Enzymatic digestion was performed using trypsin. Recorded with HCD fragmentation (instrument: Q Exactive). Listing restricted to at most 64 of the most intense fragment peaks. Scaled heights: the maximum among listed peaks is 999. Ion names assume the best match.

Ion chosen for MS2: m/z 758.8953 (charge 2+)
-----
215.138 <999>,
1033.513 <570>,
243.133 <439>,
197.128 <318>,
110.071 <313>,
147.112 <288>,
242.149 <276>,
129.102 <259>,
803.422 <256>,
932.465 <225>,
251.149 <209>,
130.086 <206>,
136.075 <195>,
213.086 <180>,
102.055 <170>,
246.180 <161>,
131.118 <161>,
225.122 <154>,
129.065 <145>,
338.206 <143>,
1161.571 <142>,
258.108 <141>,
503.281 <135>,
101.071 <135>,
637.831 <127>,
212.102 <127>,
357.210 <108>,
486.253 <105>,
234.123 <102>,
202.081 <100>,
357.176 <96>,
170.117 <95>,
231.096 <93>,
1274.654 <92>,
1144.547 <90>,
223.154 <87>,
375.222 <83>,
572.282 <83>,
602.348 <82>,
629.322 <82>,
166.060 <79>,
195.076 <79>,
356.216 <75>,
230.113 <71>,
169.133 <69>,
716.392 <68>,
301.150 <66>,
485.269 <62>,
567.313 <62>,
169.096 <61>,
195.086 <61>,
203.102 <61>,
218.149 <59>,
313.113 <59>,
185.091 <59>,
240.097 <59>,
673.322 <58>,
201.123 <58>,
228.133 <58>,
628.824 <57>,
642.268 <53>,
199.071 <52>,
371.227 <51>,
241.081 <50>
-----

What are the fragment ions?
101.071: imm. Q; 102.055: a1; 129.102: y1-H2O; 130.086: y1-NH3; 147.112: y1; 202.081: int SN; 203.102: int TE-CO; 212.102: int QT-H2O; 213.086: int TE-H2O; 215.138: a2; 225.122: b2-H2O; 228.133: int VQ; 230.113: int QT; 231.096: int TE; 240.097: int QE-H2O; 242.149: int LQ; 243.133: b2; 246.180: y2; 258.108: int QE; 301.150: int SNV; 338.206: b3-H2O; 356.216: b3; 357.176: int VQE; 357.210: y3-H2O; 375.222: y3; 485.269: y4-H2O; 486.253: y4-NH3; 503.281: y4; 567.313: b5-H2O; 572.282: y10-H2O++; 602.348: y5; 628.824: y11-H2O++; 629.322: y11-NH3++; 637.831: y11++; 716.392: y6; 803.422: y7; 932.465: y8; 1033.513: y9; 1144.547: y10-NH3; 1161.571: y10; 1274.654: y11

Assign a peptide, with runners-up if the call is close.
EILQTESNVQEVK - 0.99

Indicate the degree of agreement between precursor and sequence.
Computed m/z 758.8963, giving -1.3 ppm error.